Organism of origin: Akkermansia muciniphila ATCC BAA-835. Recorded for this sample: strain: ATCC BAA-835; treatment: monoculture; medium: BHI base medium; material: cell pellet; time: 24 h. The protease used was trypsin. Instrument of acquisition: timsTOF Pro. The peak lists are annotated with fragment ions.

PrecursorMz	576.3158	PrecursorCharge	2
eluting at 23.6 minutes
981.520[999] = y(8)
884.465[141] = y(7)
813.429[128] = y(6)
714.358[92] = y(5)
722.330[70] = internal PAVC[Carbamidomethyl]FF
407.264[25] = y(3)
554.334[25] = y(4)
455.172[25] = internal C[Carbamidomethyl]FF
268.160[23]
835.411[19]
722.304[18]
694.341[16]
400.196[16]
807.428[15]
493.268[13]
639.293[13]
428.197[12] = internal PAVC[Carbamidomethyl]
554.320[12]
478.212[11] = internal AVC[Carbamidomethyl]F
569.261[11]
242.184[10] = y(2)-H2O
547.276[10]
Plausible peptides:
* GIPAVC[Carbamidomethyl]FFIK (0.99)
Modified residues: carbamidomethylation on C6
Molecular formula: C56H86N12O12S
Theoretical neutral mass: 1150.6209 Da
Bond coverage: 6 of 9
From protein: Glutamate decarboxylase (Amuc_0372, B2UN99)
Taxon: Akkermansia muciniphila
Neutral mass: 1150.617 Da